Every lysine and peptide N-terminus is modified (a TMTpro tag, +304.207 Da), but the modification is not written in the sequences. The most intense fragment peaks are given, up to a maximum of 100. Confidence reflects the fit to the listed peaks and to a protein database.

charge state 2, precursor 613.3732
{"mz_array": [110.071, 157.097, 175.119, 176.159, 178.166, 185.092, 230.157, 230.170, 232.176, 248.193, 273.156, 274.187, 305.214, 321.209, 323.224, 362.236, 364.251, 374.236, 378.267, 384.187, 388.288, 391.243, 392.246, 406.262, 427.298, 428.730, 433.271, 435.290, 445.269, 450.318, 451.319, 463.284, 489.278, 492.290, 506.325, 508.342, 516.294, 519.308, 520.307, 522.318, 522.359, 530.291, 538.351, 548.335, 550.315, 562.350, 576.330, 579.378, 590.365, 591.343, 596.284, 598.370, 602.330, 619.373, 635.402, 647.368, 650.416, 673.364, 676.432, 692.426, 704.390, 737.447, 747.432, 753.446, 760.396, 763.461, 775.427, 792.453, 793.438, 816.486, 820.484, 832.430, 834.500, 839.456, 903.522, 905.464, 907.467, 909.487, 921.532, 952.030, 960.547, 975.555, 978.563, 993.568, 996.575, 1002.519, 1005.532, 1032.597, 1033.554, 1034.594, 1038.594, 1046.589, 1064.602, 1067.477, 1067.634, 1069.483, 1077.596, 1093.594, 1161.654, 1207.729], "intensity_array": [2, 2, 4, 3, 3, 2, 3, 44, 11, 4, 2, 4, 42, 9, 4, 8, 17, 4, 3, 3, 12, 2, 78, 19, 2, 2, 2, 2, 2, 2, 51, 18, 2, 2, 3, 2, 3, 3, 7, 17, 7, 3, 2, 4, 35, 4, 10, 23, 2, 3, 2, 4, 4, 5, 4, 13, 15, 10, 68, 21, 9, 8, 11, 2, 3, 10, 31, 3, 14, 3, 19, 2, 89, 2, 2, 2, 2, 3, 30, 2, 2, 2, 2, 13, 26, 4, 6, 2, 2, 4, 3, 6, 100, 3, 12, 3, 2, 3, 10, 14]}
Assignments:
m/z 676.43: y4
m/z 451.32: y1
m/z 305.21: tag ion
m/z 550.32: b3
m/z 775.43: b6
m/z 579.38: y3
m/z 406.26: b1
m/z 820.48: y6
m/z 463.28: b2
m/z 522.32: a3
m/z 647.37: b4
m/z 747.43: a6
m/z 763.46: y5
m/z 704.39: b5
m/z 522.36: y2
m/z 619.37: a4
m/z 562.35: y3-NH3
m/z 378.27: a1
m/z 445.27: b2-H2O
m/z 435.29: a2
Match: TGSPGAK
Confidence in the match: near certain, 99%
Alternatives: n/a
Modifications: only the fixed ones | Molecular formula: C41[13C]14H94N10[15N]4O16 | Calculated mass: 1224.7323 Da | Error: -0.4 ppm | Explained intensity: 35% | Bonds covered: 6 of 6

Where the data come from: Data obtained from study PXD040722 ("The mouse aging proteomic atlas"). The sample analysed here came from Mus musculus. Sample details: strain: C57BL/6J; genotype: wild type; mixed in run: ages 6, 15, 24 and 30 months. The peptides result from digestion with trypsin. Which instrument? Orbitrap Fusion Lumos.